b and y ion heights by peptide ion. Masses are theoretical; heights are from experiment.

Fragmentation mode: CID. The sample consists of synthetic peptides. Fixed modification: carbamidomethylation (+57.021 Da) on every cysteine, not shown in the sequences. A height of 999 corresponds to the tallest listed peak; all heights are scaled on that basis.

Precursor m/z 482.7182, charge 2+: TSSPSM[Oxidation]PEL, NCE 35
{189.087, 32} [b2+]  {261.145, 32} [y2+]  {276.119, 32} [b3+]  {358.197, 999} [y3+]  {373.172, 32} [b4+]
{460.204, 435} [b5+]  {505.233, 32} [y4+]  {592.265, 48} [y5+]  {607.239, 758} [b6+]  {689.317, 145} [y6+]
{704.292, 64} [b7+]  {776.349, 32} [y7+]  {833.335, 226} [b8+]

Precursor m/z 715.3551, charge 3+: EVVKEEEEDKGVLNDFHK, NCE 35
{229.118, 105} [b2+]  {284.172, 158} [y2+]  {328.187, 158} [b3+]  {330.659, 105} [y5++]  {357.687, 158} [b6++]
{387.201, 263} [y6++]  {422.208, 158} [b7++]  {431.240, 526} [y3+]  {436.735, 105} [y7++]  {456.282, 368} [b4+]
{465.246, 368} [y8++]  {529.293, 579} [y9++]  {544.243, 894} [b9++]  {546.267, 210} [y4+]  {585.324, 473} [b5+]
{586.807, 526} [y10++]  {608.291, 210} [b10++]  {636.801, 158} [b11++]  {651.328, 999} [y11++]  {660.310, 473} [y5+]
{686.336, 368} [b12++]  {742.878, 210} [b13++]  {773.394, 579} [y6+]  {780.370, 263} [y13++]  {799.899, 105} [b14++]
{843.409, 210} [b7+]  {844.892, 473} [y14++]  {857.413, 894} [b15++]  {872.462, 315} [y7+]  {908.939, 631} [y15++]
{929.484, 631} [y8+]  {930.947, 368} [b16++]  {958.473, 683} [y16++]  {972.452, 210} [b8+]  {999.476, 841} [b17++]
{1008.008, 53} [y17++]  {1057.579, 158} [y9+]  {1087.479, 421} [b9+]  {1215.574, 105} [b10+]

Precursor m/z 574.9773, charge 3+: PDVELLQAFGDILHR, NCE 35
{175.119, 60} [y1+]  {213.087, 190} [b2+]  {269.677, 70} [y4++]  {312.178, 210} [y2+]  {327.190, 40} [y5++]
{355.701, 100} [y6++]  {425.262, 240} [y3+]  {429.235, 330} [y7++]  {441.198, 130} [b4+]  {464.754, 180} [y8++]
{528.783, 180} [y9++]  {538.346, 250} [y4+]  {554.282, 350} [b5+]  {585.325, 70} [y10++]  {641.867, 220} [y11++]
{653.373, 250} [y5+]  {667.366, 300} [b6+]  {706.388, 300} [y12++]  {710.394, 669} [y6+]  {755.922, 999} [y13++]
{774.906, 110} [b14++]  {795.425, 220} [b7+]  {813.436, 569} [y14++]  {857.463, 310} [y7+]  {866.462, 270} [b8+]
{928.500, 220} [y8+]  {1013.530, 20} [b9+]  {1056.558, 30} [y9+]  {1185.579, 60} [b11+]  {1298.663, 20} [b12+]

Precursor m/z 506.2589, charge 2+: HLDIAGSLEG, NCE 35
{205.082, 40} [y2+]  {318.166, 30} [y3+]  {404.222, 150} [b8++]  {405.198, 10} [y4+]  {462.219, 30} [y5+]
{468.743, 999} [b9++]  {479.261, 40} [b4+]  {533.257, 20} [y6+]  {550.298, 50} [b5+]  {607.320, 30} [b6+]
{694.352, 100} [b7+]  {807.436, 210} [b8+]

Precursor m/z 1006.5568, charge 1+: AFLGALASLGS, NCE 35
{460.255, 120} [b5+]  {547.309, 193} [y6+]  {573.340, 132} [b6+]  {618.346, 337} [y7+]  {644.377, 169} [b7+]
{675.367, 289} [y8+]  {731.409, 674} [b8+]  {788.451, 999} [y9+]  {844.493, 24} [b9+]

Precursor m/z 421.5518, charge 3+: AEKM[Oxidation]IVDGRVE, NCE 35
{201.087, 38} [b2+]  {288.143, 63} [y5++]  {295.154, 51} [b5++]  {329.182, 25} [b3+]  {337.677, 63} [y6++]
{344.689, 278} [b6++]  {394.219, 25} [y7++]  {402.202, 89} [b7++]  {403.230, 25} [y3+]  {460.251, 114} [y4+]
{476.217, 13} [b4+]  {531.784, 177} [y9++]  {558.298, 63} [b10++]  {575.278, 999} [y5+]  {589.301, 190} [b5+]
{596.306, 51} [y10++]  {674.347, 51} [y6+]  {688.370, 38} [b6+]

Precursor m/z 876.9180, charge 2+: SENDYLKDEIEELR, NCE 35
{288.203, 170} [y2+]  {331.125, 20} [b3+]  {417.246, 110} [y3+]  {446.152, 90} [b4+]  {516.272, 50} [y8++]
{546.288, 180} [y4+]  {547.735, 40} [b9++]  {572.814, 40} [y9++]  {609.215, 90} [b5+]  {654.346, 230} [y10++]
{659.372, 230} [y5+]  {711.859, 100} [y11++]  {722.299, 120} [b6+]  {768.881, 679} [y12++]  {788.415, 330} [y6+]
{789.862, 100} [b13++]  {833.402, 80} [y13++]  {850.394, 130} [b7+]  {903.442, 999} [y7+]  {965.421, 190} [b8+]
{1031.537, 959} [y8+]  {1094.464, 130} [b9+]  {1144.621, 669} [y9+]  {1207.548, 70} [b10+]  {1307.684, 260} [y10+]
{1336.590, 70} [b11+]  {1422.711, 50} [y11+]  {1465.633, 160} [b12+]  {1536.754, 30} [y12+]  {1578.717, 50} [b13+]

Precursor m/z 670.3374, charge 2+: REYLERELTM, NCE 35
{251.106, 261} [y2+]  {286.151, 217} [b2+]  {424.225, 478} [b6++]  {449.214, 130} [b3+]  {488.746, 825} [b7++]
{545.288, 608} [b8++]  {562.298, 348} [b4+]  {595.812, 348} [b9++]  {649.334, 999} [y5+]  {691.341, 956} [b5+]
{778.376, 130} [y6+]  {891.460, 174} [y7+]  {1054.524, 565} [y8+]  {1183.566, 391} [y9+]

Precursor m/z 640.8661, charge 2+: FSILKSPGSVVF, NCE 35
{235.108, 10} [b2+]  {265.155, 110} [y2+]  {348.192, 40} [b3+]  {410.732, 10} [y8++]  {459.258, 10} [b9++]
{461.276, 120} [b4+]  {508.277, 10} [y5+]  {508.792, 470} [b10++]  {523.816, 120} [y10++]  {558.327, 999} [b11++]
{567.332, 30} [y11++]  {589.371, 100} [b5+]  {605.329, 150} [y6+]  {676.403, 150} [b6+]  {692.361, 140} [y7+]
{773.456, 10} [b7+]  {820.456, 260} [y8+]  {830.477, 10} [b8+]  {917.509, 40} [b9+]  {933.540, 160} [y9+]
{1016.578, 420} [b10+]  {1046.625, 50} [y10+]  {1115.646, 50} [b11+]

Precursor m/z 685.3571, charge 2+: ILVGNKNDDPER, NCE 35
{227.175, 50} [b2+]  {304.162, 20} [y2+]  {383.265, 40} [b4+]  {401.214, 999} [y3+]  {427.740, 10} [b8++]
{494.228, 20} [y8++]  {497.308, 20} [b5+]  {516.241, 210} [y4+]  {522.739, 80} [y9++]  {533.780, 20} [b10++]
{572.273, 430} [y10++]  {598.301, 20} [b11++]  {625.403, 40} [b6+]  {628.815, 180} [y11++]  {631.268, 50} [y5+]
{739.446, 20} [b7+]  {745.311, 140} [y6+]  {854.473, 230} [b8+]  {873.406, 50} [y7+]  {969.500, 849} [b9+]
{987.449, 30} [y8+]  {1044.470, 130} [y9+]  {1143.539, 80} [y10+]  {1195.595, 20} [b11+]

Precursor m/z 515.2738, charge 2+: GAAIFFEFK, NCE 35
{200.103, 190} [b3+]  {285.650, 230} [y4++]  {294.181, 80} [y2+]  {313.187, 290} [b4+]  {415.726, 20} [y6++]
{423.224, 70} [y3+]  {451.245, 190} [y7++]  {460.255, 190} [b5+]  {570.292, 270} [y4+]  {607.324, 60} [b6+]
{717.361, 999} [y5+]  {736.366, 70} [b7+]  {830.445, 230} [y6+]  {883.435, 60} [b8+]  {901.482, 170} [y7+]

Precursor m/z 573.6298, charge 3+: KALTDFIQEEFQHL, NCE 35
{269.161, 140} [y2+]  {272.648, 40} [y4++]  {313.223, 30} [b3+]  {337.169, 10} [y5++]  {395.229, 220} [b7++]
{397.219, 120} [y3+]  {401.690, 100} [y6++]  {414.271, 40} [b4+]  {459.258, 470} [b8++]  {465.719, 589} [y7++]
{522.261, 80} [y8++]  {523.779, 509} [b9++]  {529.298, 70} [b5+]  {544.288, 619} [y4+]  {588.301, 310} [b10++]
{595.796, 30} [y9++]  {653.309, 50} [y10++]  {661.835, 190} [b11++]  {673.330, 370} [y5+]  {676.366, 549} [b6+]
{703.833, 50} [y11++]  {725.864, 400} [b12++]  {760.375, 20} [y12++]  {789.451, 599} [b7+]  {794.394, 999} [b13++]
{795.894, 190} [y13++]  {802.373, 599} [y6+]  {917.509, 190} [b8+]  {930.432, 230} [y7+]  {1046.552, 30} [b9+]
{1175.594, 20} [b10+]

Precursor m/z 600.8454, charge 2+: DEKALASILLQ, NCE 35
{245.077, 20} [b2+]  {260.160, 310} [y2+]  {373.245, 370} [y3+]  {444.209, 50} [b4+]  {471.269, 280} [b9++]
{478.811, 10} [y9++]  {486.329, 370} [y4+]  {527.811, 290} [b10++]  {543.332, 10} [y10++]  {557.293, 500} [b5+]
{573.361, 539} [y5+]  {628.330, 649} [b6+]  {644.398, 400} [y6+]  {715.362, 370} [b7+]  {757.482, 60} [y7+]
{828.446, 689} [b8+]  {941.530, 619} [b9+]  {956.614, 50} [y9+]  {1054.614, 999} [b10+]

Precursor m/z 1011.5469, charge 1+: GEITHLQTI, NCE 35
{361.208, 60} [y3+]  {474.292, 20} [y4+]  {538.262, 260} [b5+]  {611.351, 180} [y5+]  {651.346, 999} [b6+]
{712.399, 180} [y6+]  {779.405, 919} [b7+]  {825.483, 110} [y7+]  {880.452, 679} [b8+]